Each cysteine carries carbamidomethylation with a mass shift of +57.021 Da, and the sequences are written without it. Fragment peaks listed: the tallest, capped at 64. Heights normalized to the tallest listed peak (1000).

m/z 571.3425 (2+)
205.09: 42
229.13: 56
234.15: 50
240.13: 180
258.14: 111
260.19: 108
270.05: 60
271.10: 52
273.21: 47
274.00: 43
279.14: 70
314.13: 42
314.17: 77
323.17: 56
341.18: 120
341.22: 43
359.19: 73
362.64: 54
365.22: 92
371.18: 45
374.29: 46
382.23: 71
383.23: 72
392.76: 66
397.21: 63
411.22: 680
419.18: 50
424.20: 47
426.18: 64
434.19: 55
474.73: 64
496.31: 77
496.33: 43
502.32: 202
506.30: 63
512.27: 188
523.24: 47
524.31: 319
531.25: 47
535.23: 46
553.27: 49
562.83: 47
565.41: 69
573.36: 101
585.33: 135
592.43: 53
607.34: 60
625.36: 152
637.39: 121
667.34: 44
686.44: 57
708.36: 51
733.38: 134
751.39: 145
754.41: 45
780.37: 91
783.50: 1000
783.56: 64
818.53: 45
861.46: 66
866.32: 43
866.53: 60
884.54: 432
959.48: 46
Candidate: EKTPLAEILK (99%)
PTMs: none
Molecular formula: C52H92N12O16
Calculated mass: 1140.6754 Da
Precursor mass error: -4.4 ppm
Explained intensity: 56%
Backbone bonds with an ion: 6 of 9
Precursor neutral mass: 1140.670 Da
Order taken from the database: E1-K2, E7-I8, L9-K10
Fragment matches:
y7	783.50
internal PLAE	411.22
y8	884.54
internal PLAEI	524.31
y4	502.32
b2-H2O	240.13
b7-H2O	751.39
internal PLAEIL	637.39
b3-H2O	341.18
b2	258.14
y2	260.19
y5	573.36
internal LAE	314.17
b3	359.19
y8-H2O	866.53
y6	686.44
precursor-NH3++	562.83

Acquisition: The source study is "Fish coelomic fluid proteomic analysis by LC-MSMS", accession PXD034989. Cleaved with trypsin. The mass spectrometer used for acquisition was timsTOF Pro.